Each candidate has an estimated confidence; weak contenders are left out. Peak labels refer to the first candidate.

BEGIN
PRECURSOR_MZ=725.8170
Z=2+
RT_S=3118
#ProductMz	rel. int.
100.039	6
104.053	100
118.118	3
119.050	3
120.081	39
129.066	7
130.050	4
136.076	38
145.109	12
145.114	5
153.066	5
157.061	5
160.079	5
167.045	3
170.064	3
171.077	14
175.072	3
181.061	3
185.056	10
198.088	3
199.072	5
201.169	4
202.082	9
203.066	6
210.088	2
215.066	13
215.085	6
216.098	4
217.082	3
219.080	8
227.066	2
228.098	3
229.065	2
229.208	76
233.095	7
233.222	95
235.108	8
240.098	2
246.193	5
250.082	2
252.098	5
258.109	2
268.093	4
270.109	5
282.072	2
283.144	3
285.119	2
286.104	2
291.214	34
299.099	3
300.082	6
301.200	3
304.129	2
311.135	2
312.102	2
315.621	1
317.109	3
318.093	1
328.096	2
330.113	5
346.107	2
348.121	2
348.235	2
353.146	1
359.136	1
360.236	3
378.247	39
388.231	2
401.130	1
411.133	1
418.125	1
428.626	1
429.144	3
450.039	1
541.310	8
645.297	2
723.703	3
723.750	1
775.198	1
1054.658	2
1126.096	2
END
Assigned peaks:
- 291.21: y1
- 378.25: y2
- 541.31: y3
- 100.04: b1
- 215.07: b2
- 346.11: b3
- 360.24: y2-H2O
- 328.10: b3-H2O
- 429.14: b4-H2O
- 175.07: internal-SD-CO
- 185.06: internal-SD-H2O
- 198.09: internal-TN-H2O
- 202.08: internal-NS
- 203.07: internal-SD
- 215.09: internal-MT-H2O
- 216.10: internal-TN
- 233.10: internal-MT
- 299.10: internal-NSD-H2O
- 317.11: internal-NSD
- 330.11: internal-DMT-H2O
- 348.12: internal-DMT
- 104.05: imm. M
- 120.08: imm. F
- 136.08: imm. Y
- 145.11: intact tag
Assignment: (+42.01)-GDMTNSDFYSK(+144.10) - 99%
Molecular formula: C59[13C]3H91N14[15N]O23S; Precursor mass error: -0.7 ppm; Explained intensity: 51%; Backbone bonds with an ion: 6 of 10; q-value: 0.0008; Protein match: Plasma membrane calcium-transporting ATPase 2 (Atp2b2, Q9R0K7); Taxon: Mus musculus; Measured neutral mass: 1449.619 Da

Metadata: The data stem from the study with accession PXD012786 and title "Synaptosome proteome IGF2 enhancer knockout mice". The sample originates from Mus musculus. Recorded for this sample: strain: 129S1 background; material: striatal synaptosomes; itraq channels: wild type and Igf2 enhancer knockout striatum pools. Peptides were generated by digestion with trypsin. The spectra were recorded on Q Exactive.